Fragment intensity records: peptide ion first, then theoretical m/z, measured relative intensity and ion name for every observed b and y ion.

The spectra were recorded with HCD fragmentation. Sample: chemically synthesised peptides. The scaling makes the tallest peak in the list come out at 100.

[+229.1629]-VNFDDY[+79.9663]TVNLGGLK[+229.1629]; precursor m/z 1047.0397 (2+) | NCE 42
1377.593;5 b9
1164.481;8 b7
1063.433;12 b6
1030.646;7 y8
929.598;9 y7
830.530;30 y6
820.404;75 b5
716.487;32 y5
705.377;53 b4
603.403;70 y4
590.350;21 b3
546.381;41 y3
489.360;25 y2
443.282;73 b2
376.276;100 y1
329.239;79 b1

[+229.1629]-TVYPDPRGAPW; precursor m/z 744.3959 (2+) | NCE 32
805.429;68 b5
683.362;100 y6
593.350;11 b3
430.286;9 b2
331.218;7 b1
302.150;6 y2

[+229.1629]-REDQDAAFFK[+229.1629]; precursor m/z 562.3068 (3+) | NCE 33
1162.569;1 b8
1055.572;7 y7
1015.501;5 b7
944.464;2 b6
873.426;3 b5
812.487;15 y5
741.450;9 y4
670.413;20 y3
655.322;3 b9^2
630.341;4 b3
581.788;19 b8^2
523.344;41 y2
508.254;37 b7^2
472.735;29 b6^2
437.217;100 b5^2
379.703;5 b4^2
376.276;28 y1
335.710;4 y3^2
315.674;92 b3^2
262.176;3 y2^2
258.161;3 b2^2
193.639;1 b1^2

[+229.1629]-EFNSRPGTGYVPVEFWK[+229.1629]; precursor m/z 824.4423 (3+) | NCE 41
1762.896;3 b14
1608.862;4 y12
1437.732;6 b11
1338.664;9 b10
1175.601;5 b9
1133.656;4 y7
1057.057;3 y16^2
1048.526;2 b16^2
1034.587;43 y6
1017.531;2 b7
955.486;4 b15^2
937.534;12 y5
881.952;23 b14^2
863.457;11 b5
838.466;37 y4
817.430;15 b13^2
767.896;13 b12^2
719.370;28 b11^2
709.423;42 y3
707.356;16 b4
669.836;42 b10^2
620.324;25 b3
588.304;19 b9^2
562.355;61 y2
559.793;1 b8^2
506.281;19 b2
432.232;10 b5^2
376.276;100 y1
359.213;39 b1

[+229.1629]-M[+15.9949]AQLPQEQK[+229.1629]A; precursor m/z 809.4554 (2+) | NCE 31
1241.705;16 y9
1170.668;9 y8
1042.609;19 y7
929.525;100 y6
914.497;2 b6
832.473;4 y5
786.438;1 b5
764.932;15 b9^2
704.414;8 y4
689.385;33 b4
576.301;18 b3
575.371;14 y3
465.266;3 y6^2
448.243;6 b2
447.313;10 y2
377.206;11 b1

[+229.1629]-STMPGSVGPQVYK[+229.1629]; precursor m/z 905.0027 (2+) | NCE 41
1260.715;7 y10
1171.598;5 b10
1163.662;3 y9
1019.609;4 y7
946.487;14 b8
920.540;28 y6
889.465;11 b7
863.519;19 y5
790.397;35 b6
766.466;5 y4
703.365;16 b5
646.343;2 b4
638.407;21 y3
549.290;61 b3
539.339;50 y2
418.250;100 b2
376.276;55 y1
317.202;55 b1

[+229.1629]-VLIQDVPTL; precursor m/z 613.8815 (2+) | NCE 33
897.561;62 b6
798.492;100 b5
683.465;7 b4
555.407;16 b3
442.323;12 b2
330.202;76 y3
329.239;5 b1
233.150;13 y2

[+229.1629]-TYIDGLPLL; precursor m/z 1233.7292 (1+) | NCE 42
892.498;3 b6
779.414;36 b5
722.392;81 b4
607.365;16 b3
494.281;79 b2
342.239;3 y3
331.218;100 b1
245.186;5 y2

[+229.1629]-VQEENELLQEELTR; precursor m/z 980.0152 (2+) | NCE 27
1683.864;3 b12
1630.792;16 y13
1570.780;7 b11
1502.733;9 y12
1441.737;11 b10
1373.691;12 y11
1312.695;8 b9
1244.648;15 y10
1184.636;21 b8
1130.605;7 y9
1071.552;24 b7
1001.563;25 y8
958.468;55 b6
888.479;17 y7
829.425;12 b5
775.394;16 y6
715.382;27 b4
647.336;10 y5
586.340;34 b3
518.293;40 y4
457.297;34 b2
389.251;33 y3
329.239;100 b1
276.167;12 y2
175.119;45 y1

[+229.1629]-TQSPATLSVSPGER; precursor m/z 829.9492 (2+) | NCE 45
1328.680;1 y13
1200.622;4 y12
1113.590;10 y11
1016.537;5 y10
1015.562;6 b8
945.500;3 y9
928.530;7 b7
844.452;6 y8
815.446;23 b6
731.368;9 y7
714.398;22 b5
644.336;7 y6
643.361;2 b4
557.299;3 y11^2
546.308;54 b3
545.268;16 y5
459.276;64 b2
458.236;54 y4
361.183;5 y3
331.218;94 b1
304.162;6 y2
175.119;100 y1

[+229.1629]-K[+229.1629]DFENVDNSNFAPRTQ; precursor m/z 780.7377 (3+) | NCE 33
1638.751;2 y14
1362.640;5 y12
1306.704;2 b7
1248.597;5 y11
1191.677;2 b6
1149.528;28 y10
1034.501;37 y9
978.566;5 b4
920.458;35 y8
884.949;16 b11^2
833.426;16 y7
811.415;33 b10^2
754.393;21 b9^2
719.383;23 y6
710.877;30 b8^2
702.455;5 b2
653.856;100 b7^2
596.342;35 b6^2
587.428;2 b1
572.315;28 y5
546.808;81 b5^2
501.278;42 y4
489.787;40 b4^2
425.265;9 b3^2
404.225;2 y3
351.731;91 b2^2
294.218;7 b1^2
248.124;5 y2
147.076;2 y1